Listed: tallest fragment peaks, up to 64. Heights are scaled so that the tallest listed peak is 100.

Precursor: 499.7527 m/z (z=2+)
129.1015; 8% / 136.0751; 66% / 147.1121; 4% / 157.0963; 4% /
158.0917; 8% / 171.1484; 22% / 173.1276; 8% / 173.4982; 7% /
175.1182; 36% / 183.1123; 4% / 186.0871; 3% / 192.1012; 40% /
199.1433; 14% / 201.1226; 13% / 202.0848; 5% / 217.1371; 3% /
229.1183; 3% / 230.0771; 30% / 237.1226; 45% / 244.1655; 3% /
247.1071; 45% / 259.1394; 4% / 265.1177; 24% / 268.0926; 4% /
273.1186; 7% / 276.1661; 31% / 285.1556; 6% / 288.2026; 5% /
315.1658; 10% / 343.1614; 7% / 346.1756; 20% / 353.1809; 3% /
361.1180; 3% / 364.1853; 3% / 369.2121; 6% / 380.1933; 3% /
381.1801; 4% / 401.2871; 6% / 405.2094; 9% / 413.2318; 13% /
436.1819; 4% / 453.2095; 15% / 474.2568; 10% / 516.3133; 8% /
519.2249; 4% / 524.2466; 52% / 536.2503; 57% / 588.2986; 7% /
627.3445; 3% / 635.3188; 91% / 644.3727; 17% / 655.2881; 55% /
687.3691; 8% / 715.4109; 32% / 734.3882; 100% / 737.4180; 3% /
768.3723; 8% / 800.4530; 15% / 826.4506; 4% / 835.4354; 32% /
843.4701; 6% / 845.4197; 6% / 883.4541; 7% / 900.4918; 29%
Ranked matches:
1) YTVVMETR 0.99
Mods: none
Molecular formula: C43H71N11O14S
Calculated monoisotopic mass: 997.4903 Da
Share of listed intensity explained: 57%
Bond coverage: 7 of 7
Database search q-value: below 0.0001
From protein: Neutrophil cytosol factor 2 (Ncf2, O70145)
Precursor neutral mass: 997.491 Da
Order not fixed by the main ion series: none
Peak annotations: 136.08 (Imm-Y); 158.09 (y1-17); 171.15 (int VV-28); 173.13 (int TV-28); 175.12 (y1); 183.11 (int TV-18); 199.14 (int VV); 201.12 (int TV); 237.12 (a2); 247.11 (b2-18); 259.14 (y2-17); 265.12 (b2); 276.17 (y2); 346.18 (b3-18); 364.19 (b3); 405.21 (y3); 519.22 (y4-17); 536.25 (y4); 635.32 (y5); 734.39 (y6); 835.44 (y7)
Probable co-eluting peptide: GGDLMAYDR/2 at m/z 499.22, with 230.08 (b3); 343.16 (b4); 453.21 (y3); 524.25 (y4); 655.29 (y5); 768.37 (y6)

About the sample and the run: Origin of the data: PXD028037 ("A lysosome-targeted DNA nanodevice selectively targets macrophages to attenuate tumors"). The sample comes from Mus musculus. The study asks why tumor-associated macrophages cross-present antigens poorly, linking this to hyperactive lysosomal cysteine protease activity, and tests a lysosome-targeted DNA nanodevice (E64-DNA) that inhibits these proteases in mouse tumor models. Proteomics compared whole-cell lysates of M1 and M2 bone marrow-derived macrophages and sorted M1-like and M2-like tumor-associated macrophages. Proteolytic enzyme: trypsin. Peptides were fragmented with HCD and the spectra were recorded on Orbitrap Fusion Lumos.